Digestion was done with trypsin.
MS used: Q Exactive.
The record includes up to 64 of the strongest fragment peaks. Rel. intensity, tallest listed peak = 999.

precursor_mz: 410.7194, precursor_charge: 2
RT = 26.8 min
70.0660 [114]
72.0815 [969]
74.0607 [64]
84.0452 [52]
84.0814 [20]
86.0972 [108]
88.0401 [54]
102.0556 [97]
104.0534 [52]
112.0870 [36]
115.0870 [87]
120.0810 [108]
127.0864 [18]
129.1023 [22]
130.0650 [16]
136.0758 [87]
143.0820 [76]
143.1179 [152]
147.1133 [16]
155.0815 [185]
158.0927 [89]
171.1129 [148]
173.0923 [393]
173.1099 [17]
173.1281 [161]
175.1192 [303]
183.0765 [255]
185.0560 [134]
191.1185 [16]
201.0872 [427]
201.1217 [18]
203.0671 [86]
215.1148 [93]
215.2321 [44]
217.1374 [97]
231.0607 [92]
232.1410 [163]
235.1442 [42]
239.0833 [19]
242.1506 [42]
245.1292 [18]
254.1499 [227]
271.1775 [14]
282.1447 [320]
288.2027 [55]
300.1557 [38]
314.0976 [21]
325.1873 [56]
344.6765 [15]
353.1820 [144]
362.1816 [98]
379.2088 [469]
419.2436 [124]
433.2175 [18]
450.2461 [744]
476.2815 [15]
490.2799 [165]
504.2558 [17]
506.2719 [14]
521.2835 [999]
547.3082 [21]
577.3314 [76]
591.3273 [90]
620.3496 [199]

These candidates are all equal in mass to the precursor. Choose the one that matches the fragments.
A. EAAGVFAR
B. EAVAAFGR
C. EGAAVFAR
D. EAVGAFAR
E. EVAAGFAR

B: EAVAAFGR.

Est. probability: 99%
Matched peaks: 72.0815 = immonium V, 84.0452 = immonium E-H2O, 102.0556 = a1+, 112.0870 = immonium R-NH3, 115.0870 = int(AA-CO), 120.0810 = immonium F, 143.0820 = int(AA), 143.1179 = int(AV-CO), 158.0927 = y1-NH3+, 171.1129 = int(AV), 173.0923 = a2+, 175.1192 = y1+, 183.0765 = b2-H2O+, 201.0872 = b2+, 215.1148 = y2-NH3+, 232.1410 = y2+, 242.1506 = int(AVA), 282.1447 = b3-H2O+, 300.1557 = b3+, 353.1820 = b4-H2O+, 362.1816 = y3-NH3+, 379.2088 = y3+, 433.2175 = y4-NH3+, 450.2461 = y4+, 504.2558 = y5-NH3+, 521.2835 = y5+, 620.3496 = y6+